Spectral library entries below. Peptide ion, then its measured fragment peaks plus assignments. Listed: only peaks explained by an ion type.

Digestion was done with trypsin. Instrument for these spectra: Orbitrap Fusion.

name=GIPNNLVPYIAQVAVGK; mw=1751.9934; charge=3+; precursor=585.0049
ProductMz  intensity  annotation
143.118  0.56  a2
171.112  0.13  b2
200.103  0.10  internal AQ
204.134  0.18  y2
212.102  0.08  internal PN
228.134  0.06  internal NL
233.128  0.30  internal PY-CO
261.123  0.29  internal PY
299.170  0.09  internal AQV
303.204  0.15  y3
326.145  0.31  internal PNN
342.178  0.06  internal NNL
370.211  0.10  internal AQVA
374.240  0.18  y4
439.230  0.66  internal IPNN
473.309  0.23  y5
479.227  0.11  b5-NH3
496.257  0.14  b5
523.305  0.44  y10 2+
538.299  0.72  internal PNNLV
573.304  0.13  internal PYIAQ
592.307  0.09  b6-NH3
601.366  0.28  y6
609.338  0.14  b6
635.352  0.13  internal PNNLVP
672.403  0.83  y7
691.383  0.10  b7-NH3
708.411  0.09  b7
785.489  0.53  y8
948.549  0.20  y9
968.517  0.09  b9
1045.603  1.00  y10
1144.658  0.10  y11
Chance of being right: 99%

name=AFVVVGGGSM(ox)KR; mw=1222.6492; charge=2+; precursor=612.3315
ProductMz  intensity  annotation
175.118  0.11  y1
191.117  0.21  a2
219.112  0.52  b2
318.181  0.85  b3
354.676  0.05  y7 2+
389.255  0.11  a4
404.211  0.19  y8 2+
417.249  0.51  b4
453.744  0.26  y9 2+
503.279  0.19  y10 2+
516.315  0.07  b5
580.331  0.21  precursor-CH4SO 2+
644.345  0.31  y7-CH4SO
651.322  0.21  y6
708.344  1.00  y7
743.411  0.28  y8-CH4SO
807.411  0.66  y8
842.479  0.14  y9-CH4SO
906.479  0.30  y9
Chance of being right: 99%

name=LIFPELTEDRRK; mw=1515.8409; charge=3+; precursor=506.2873
ProductMz  intensity  annotation
129.102  0.07  y1-H2O
130.086  0.02  y1-NH3
147.113  0.04  y1
199.180  0.38  a2
227.103  0.02  internal PE
227.175  0.17  b2
313.209  0.01  internal RR
381.876  0.07  y9 3+
430.899  0.05  y10 3+
459.259  0.04  y7 2+
459.316  0.06  y3
523.781  0.06  y8 2+
563.304  0.07  y9-H2O 2+
563.799  0.07  y9-NH3 2+
572.310  0.50  y9 2+
636.837  0.11  y10-H2O 2+
637.336  0.11  y10-NH3 2+
645.843  1.00  y10 2+
685.306  0.02  internal PELTED
702.385  0.12  y11 2+
Chance of being right: 99%